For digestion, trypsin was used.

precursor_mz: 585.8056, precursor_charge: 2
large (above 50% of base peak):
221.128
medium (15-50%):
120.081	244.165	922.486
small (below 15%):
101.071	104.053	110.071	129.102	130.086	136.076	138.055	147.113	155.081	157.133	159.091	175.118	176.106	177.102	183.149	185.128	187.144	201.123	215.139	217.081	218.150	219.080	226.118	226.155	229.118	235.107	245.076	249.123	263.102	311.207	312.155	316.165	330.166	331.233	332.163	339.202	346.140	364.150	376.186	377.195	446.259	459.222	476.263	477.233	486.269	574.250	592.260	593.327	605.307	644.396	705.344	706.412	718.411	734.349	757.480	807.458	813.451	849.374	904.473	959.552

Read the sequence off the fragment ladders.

The precursor ion (m/z 585.8056, charge 2+) has a neutral mass of 1169.597 Da.

y ladder (C-terminus first), start = water + proton (19.018):
y1 147.113: +128.095 = K
y2 218.150: +71.037 = A
y3 331.233: +113.083 = L/I
y4 446.259: +115.026 = D
y5 593.327: +147.068 = F
y6 706.412: +113.085 = L/I
y7 807.458: +101.046 = T
y8 922.486: +115.028 = D
MH+ exceeds the last y ion by 248.12, corresponding to possibly F + T (order not shown)

b ladder (N-terminus first), start = proton (1.007):
b2 249.123: +248.116 = possibly F + T (order not shown)
b3 364.150: +115.027 = D

These steps get as far as <gap 248.116>DTLFDLAK, leaving the gaps open. Mass does not tell L from I, so L stands for either.

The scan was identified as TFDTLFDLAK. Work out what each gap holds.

248.116: TF, 248.116 by calculation
The whole peptide comes to 1169.597 Da, against 1169.597 measured.

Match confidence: secure
Ion assignments: 120.081 = imm. F; 129.102 = y1-H2O+; 130.086 = y1-NH3+; 147.113 = y1+; 157.133 = int(LA-CO); 185.128 = int(LA); 187.144 = int(TL-CO); 201.123 = y2-NH3+; 215.139 = int(TL); 217.081 = int(DT); 218.150 = y2+; 221.128 = a2+; 229.118 = int(DL); 235.107 = int(FD-CO); 249.123 = b2+; 263.102 = int(FD); 312.155 = int(DTL-H2O); 330.166 = int(DTL); 331.233 = y3+; 346.140 = b3-H2O+; 364.150 = b3+; 376.186 = int(LFD); 446.259 = y4+; 477.233 = int(FDTL); 593.327 = y5+; 706.412 = y6+; 807.458 = y7+; 904.473 = y8-H2O+; 922.486 = y8+
Likely co-fragmented peptide: AM(ox)LLTEMVDEEVAMR (3+), giving 175.118 = y1+; 219.080 = b2+; 332.163 = b3+; 377.195 = y3+; 476.263 = y4+; 605.307 = y5+; 734.349 = y6+; 849.374 = y7+